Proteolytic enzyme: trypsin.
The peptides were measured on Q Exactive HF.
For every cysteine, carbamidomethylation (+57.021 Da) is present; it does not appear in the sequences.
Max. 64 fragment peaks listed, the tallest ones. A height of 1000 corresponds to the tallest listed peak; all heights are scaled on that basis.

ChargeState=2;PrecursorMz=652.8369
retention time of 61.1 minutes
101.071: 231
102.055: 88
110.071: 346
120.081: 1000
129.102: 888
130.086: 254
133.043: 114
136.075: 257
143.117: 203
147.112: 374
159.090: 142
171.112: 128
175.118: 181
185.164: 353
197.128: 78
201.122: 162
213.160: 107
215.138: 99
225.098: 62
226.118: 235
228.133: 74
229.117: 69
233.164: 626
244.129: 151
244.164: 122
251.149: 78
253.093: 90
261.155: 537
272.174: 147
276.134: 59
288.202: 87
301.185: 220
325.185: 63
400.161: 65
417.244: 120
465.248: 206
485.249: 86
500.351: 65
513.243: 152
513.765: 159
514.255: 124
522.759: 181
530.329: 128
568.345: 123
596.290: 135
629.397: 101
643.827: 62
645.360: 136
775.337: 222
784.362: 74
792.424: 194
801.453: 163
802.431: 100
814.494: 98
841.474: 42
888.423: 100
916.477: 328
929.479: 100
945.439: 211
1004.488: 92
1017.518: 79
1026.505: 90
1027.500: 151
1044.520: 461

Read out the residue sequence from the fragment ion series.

The precursor's neutral mass is 1303.659 Da, given m/z 652.8369 and charge 2+.

y series, read from the C-terminus, starting from water plus a proton (19.018):
y1 147.112: +128.094 = K
y? 417.244: +270.132 = a gap consistent with N + R
y? 530.329: +113.085 = L/I
y? 645.360: +115.031 = D
y? 792.424: +147.064 = F
y? 929.479: +137.055 = H
Beyond the last y ion, up to the whole peptide (MH+): 375.19 = a gap that this step does not resolve

b series, read from the N-terminus, starting from a proton (1.007):
b2 261.155: +260.148 = a gap consistent with F + L/I
b4 513.243: +252.088 = a gap consistent with D + H
b6 775.337: +262.094 = a gap consistent with D + F, or M + M
b7 888.423: +113.086 = L/I
b8 945.439: +57.016 = G
b9 1044.520: +99.081 = V
Final b -> MH+ less water: 242.14 = a gap consistent with E + L/I, or K + N

From b 261.155, y 929.479 and the neutral mass: 115.04 = D
From b 1044.520, y 147.112 and the neutral mass: 114.04 = N

These steps get as far as [gap 260.148]DHFDLGVNK, leaving the gaps open. Leu and Ile weigh the same, so both are written L.

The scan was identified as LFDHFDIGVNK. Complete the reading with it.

- LF: calculated 260.152, observed 260.148
Peptide mass: 1303.656 Da (calculated).

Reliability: 0.99
Annotation: 110.071 (immonium H), 120.081 (immonium F), 129.102 (y1-18), 130.086 (y1-17), 143.117 (internal IG-28), 147.112 (y1), 171.112 (internal IG), 201.122 (internal DI-28), 225.098 (internal DH-28), 229.117 (internal DI), 233.164 (a2), 244.129 (y2-17), 253.093 (internal DH), 261.155 (b2), 400.161 (internal FDH), 417.244 (y4), 465.248 (y8^2+), 485.249 (a4), 513.243 (b4), 522.759 (b9^2+), 530.329 (y5), 596.290 (y10^2+), 643.827 (parent-18^2+), 645.360 (y6), 775.337 (b6), 792.424 (y7), 888.423 (b7), 929.479 (y8), 945.439 (b8), 1026.505 (b9-18), 1044.520 (b9)